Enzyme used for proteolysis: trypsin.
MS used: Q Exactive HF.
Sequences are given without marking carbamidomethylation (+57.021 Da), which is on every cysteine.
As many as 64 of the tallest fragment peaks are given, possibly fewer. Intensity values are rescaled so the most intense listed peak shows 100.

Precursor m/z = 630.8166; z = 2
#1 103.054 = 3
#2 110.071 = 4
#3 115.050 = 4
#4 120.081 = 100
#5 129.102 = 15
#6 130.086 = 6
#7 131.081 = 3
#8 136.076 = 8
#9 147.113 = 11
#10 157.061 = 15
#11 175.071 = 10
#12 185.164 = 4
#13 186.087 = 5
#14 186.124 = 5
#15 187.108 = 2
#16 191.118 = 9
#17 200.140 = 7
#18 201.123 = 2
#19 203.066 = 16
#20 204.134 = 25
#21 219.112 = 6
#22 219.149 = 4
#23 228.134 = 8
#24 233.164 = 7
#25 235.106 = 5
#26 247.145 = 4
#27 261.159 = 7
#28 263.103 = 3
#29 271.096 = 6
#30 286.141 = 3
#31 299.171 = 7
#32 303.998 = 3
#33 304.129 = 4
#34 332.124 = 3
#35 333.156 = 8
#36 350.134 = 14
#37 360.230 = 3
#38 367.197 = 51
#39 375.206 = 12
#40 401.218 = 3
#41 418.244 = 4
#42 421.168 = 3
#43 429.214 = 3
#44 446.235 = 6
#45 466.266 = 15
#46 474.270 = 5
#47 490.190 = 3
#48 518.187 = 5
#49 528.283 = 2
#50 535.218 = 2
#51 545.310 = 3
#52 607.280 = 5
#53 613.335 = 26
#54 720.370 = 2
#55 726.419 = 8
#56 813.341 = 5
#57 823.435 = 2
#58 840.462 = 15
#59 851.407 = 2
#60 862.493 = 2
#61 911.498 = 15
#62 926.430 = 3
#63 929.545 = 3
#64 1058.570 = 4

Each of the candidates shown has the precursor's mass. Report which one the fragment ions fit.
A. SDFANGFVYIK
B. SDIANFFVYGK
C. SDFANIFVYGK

Choose C, SDFANIFVYGK. Matched b and y ions stand at 9 for A, 7 for B and 13 for C.

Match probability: 99%
Peaks accounted for:
immonium F 120.08
y1-H2O 129.10
y1-NH3 130.09
immonium Y 136.08
y1 147.11
a2 175.07
int(AN) 186.09
y2-H2O 186.12
y2-NH3 187.11
int(FA-CO) 191.12
int(NI-CO) 200.14
b2 203.07
y2 204.13
int(FA) 219.11
int(FV-CO) 219.15
int(NI) 228.13
int(IF-CO) 233.16
int(DF-CO) 235.11
int(FV) 247.15
int(IF) 261.16
int(DF) 263.10
int(ANI) 299.17
b3-H2O 332.12
int(FAN) 333.16
b3 350.13
int(IFV) 360.23
y3 367.20
int(NIF) 375.21
b4 421.17
y4 466.27
int(NIFV) 474.27
b5-NH3 518.19
b5 535.22
y5 613.34
y6 726.42
y7-NH3 823.44
y7 840.46
y8 911.50
y9 1058.57